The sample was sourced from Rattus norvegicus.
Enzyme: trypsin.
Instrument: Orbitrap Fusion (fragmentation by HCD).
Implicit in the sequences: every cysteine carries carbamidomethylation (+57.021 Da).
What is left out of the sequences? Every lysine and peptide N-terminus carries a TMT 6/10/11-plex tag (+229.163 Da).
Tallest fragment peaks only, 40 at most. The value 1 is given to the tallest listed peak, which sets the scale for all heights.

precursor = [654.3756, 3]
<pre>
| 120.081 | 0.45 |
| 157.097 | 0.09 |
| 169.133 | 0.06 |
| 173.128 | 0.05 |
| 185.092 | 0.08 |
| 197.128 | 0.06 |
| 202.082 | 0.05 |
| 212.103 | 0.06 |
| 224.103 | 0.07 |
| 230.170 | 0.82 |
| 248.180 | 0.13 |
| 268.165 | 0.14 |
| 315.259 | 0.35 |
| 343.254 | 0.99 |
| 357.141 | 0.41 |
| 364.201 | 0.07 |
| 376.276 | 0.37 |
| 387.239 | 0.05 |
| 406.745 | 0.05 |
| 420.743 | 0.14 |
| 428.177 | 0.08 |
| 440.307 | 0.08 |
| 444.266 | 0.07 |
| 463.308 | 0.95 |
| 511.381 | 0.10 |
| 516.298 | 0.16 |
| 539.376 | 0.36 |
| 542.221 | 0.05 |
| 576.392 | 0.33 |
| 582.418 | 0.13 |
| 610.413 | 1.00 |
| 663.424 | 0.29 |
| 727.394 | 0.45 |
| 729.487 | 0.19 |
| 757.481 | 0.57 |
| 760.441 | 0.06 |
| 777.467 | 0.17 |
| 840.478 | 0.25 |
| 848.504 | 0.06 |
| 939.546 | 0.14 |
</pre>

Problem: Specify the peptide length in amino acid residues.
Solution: A total of 15 residues.

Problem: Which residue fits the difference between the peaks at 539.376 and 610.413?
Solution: The gap amounts to 71.037; the matching residue is alanine (A) at residue mass 71.037.

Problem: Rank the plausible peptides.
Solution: IPVAFPSGDANSLSK (0.99)

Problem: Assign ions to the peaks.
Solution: 120.081 imm(F) | 157.097 int PS-CO | 169.133 int PV-CO | 185.092 int PS | 197.128 int PV | 202.082 int NS | 230.170 intact tag | 268.165 int PVA | 315.259 a1 | 343.254 b1 | 357.141 int PSGD | 376.276 y1 | 428.177 int PSGDA | 440.307 b2 | 463.308 y2 | 511.381 a3 | 539.376 b3 | 542.221 int PSGDAN | 576.392 y3 | 582.418 a4 | 610.413 b4 | 663.424 y4 | 729.487 a5 | 757.481 b5 | 760.441 y5-NH3 | 777.467 y5 | 848.504 y6